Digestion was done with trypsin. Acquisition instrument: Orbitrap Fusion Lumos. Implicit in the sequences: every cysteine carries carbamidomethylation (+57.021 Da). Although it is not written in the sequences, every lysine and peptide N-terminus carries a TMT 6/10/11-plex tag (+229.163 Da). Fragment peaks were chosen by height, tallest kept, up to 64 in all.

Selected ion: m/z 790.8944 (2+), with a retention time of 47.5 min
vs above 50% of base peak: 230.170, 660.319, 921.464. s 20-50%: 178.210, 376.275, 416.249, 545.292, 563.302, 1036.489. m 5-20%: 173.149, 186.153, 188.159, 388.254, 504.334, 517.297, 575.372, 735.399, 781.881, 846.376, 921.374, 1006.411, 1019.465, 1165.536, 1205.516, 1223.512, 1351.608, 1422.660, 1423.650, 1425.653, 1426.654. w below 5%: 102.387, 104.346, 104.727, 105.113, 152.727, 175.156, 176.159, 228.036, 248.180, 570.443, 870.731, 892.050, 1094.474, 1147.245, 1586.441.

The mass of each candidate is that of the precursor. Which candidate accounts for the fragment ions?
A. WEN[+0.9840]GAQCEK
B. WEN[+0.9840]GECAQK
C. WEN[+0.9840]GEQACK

B, peptide WEN[+0.9840]GECAQK.

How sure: high, 99%
Marked peaks:
m/z 230.170: whole tag
m/z 376.275: y(1)
m/z 388.254: a(1)
m/z 416.249: b(1)
m/z 504.334: y(2)
m/z 517.297: a(2)
m/z 545.292: b(2)
m/z 575.372: y(3)
m/z 660.319: b(3)
m/z 735.399: y(4)
m/z 781.881: precursor-H2O(2+)
m/z 846.376: b(5)
m/z 921.464: y(6)
m/z 1006.411: b(6)
m/z 1019.465: y(7)-NH3
m/z 1036.489: y(7)
m/z 1165.536: y(8)
m/z 1205.516: b(8)